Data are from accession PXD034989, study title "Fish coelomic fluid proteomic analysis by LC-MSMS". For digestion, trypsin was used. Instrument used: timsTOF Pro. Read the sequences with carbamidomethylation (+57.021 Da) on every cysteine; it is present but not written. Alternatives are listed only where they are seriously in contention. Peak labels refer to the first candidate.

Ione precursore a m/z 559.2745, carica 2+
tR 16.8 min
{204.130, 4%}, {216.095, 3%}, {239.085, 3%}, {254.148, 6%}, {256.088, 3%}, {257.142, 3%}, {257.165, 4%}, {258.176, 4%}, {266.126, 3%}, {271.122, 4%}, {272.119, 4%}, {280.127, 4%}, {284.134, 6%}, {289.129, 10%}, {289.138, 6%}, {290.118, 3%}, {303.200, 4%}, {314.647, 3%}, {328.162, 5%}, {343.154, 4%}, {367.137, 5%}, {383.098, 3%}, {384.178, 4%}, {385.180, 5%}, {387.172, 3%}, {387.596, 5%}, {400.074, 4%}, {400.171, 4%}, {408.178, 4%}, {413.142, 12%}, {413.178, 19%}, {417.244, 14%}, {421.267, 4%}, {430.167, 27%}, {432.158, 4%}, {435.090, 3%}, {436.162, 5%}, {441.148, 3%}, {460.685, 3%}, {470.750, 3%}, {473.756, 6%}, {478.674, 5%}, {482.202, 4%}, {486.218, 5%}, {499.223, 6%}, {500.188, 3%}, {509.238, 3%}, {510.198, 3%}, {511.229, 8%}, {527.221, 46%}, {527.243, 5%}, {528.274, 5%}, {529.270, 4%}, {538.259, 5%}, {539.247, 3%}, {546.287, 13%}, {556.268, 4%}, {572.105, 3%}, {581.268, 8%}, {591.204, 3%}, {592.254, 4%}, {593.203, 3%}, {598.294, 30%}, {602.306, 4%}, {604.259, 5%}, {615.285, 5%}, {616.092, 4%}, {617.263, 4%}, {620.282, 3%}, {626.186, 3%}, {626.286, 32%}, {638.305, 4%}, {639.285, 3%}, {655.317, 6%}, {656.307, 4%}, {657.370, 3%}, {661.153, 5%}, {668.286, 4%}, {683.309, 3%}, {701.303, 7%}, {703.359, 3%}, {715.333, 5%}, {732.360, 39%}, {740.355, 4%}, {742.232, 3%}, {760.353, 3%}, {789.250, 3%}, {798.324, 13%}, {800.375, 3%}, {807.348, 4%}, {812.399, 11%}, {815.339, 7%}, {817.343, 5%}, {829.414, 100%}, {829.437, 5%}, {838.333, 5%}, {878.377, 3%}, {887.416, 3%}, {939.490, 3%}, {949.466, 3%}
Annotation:
204.130  y2
271.122  b2-H2O
289.129  b2
303.200  y3
408.178  b6²⁺
413.178  int(PWE)
417.244  y4
430.167  int(WEN)
470.750  y8-NH3²⁺
486.218  b8²⁺
527.221  int(PWEN)
528.274  y5-H2O
546.287  y5
626.286  int(PWENV)
683.309  int(PWENVG)
701.303  b5
715.333  y6-NH3
732.360  y6
798.324  b6-NH3
812.399  y7-NH3
815.339  b6
829.414  y7
939.490  y8-H2O
Assignment: CKPWENVGK, probability 0.99
Mass error: -3.7 ppm | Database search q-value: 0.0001 | Stretches of unproven order: C1-K2